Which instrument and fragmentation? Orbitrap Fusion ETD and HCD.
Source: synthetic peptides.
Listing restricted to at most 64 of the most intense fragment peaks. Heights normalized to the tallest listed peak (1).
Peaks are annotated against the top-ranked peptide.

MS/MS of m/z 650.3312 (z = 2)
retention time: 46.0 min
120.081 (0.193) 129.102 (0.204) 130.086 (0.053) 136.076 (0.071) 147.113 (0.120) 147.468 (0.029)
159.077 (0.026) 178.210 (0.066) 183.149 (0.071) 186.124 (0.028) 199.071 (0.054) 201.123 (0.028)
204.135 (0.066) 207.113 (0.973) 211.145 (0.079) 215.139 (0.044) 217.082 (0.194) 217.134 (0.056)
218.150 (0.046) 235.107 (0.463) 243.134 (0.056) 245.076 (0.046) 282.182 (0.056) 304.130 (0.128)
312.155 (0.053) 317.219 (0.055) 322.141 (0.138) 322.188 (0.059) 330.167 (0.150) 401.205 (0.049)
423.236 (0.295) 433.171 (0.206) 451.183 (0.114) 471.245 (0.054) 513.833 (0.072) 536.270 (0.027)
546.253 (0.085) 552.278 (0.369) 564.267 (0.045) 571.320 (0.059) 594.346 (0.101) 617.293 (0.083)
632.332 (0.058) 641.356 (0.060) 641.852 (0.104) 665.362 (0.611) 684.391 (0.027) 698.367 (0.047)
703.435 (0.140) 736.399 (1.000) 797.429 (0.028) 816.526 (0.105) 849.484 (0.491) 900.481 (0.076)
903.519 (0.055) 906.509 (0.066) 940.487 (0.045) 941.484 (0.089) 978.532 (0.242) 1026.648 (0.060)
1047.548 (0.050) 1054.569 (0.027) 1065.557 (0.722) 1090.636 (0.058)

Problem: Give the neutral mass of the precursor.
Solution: The m/z less the proton mass (1.00728), all multiplied by 2, is 1298.648 Da.

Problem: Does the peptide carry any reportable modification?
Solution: No, nothing to report.

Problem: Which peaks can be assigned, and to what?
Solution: 322.188 (y2), 423.236 (y3), 552.278 (y4), 665.362 (y5), 736.399 (y6), 849.484 (y7), 978.532 (y8), 1065.557 (y9), 235.107 (b2), 322.141 (b3), 451.183 (b4), 564.267 (b5), 1047.548 (y9-H2O), 304.130 (b3-H2O), 433.171 (b4-H2O), 546.253 (b5-H2O), 617.293 (b6-H2O), 207.113 (a2), 536.270 (a5), 199.071 (int SE-H2O), 215.139 (int EL-CO), 217.082 (int SE), 243.134 (int EL), 312.155 (int SEL-H2O), 330.167 (int SEL), 401.205 (int SELA), 120.081 (Imm-F)

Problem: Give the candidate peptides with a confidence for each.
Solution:
1. SFSELALETRF: confident

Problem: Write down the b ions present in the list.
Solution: b2, b3, b4 and b5.

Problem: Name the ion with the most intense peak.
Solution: m/z: 736.399 | Ion: y6 | Description: the last 6 residues (ALETRF), charge 1+

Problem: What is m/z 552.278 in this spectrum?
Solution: The peak at m/z 552.278 is the ion y4, which here means the last 4 residues (ETRF), charge 1+.

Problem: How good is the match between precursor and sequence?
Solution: The calculated m/z comes out at 650.3326, for an error of -2.2 ppm.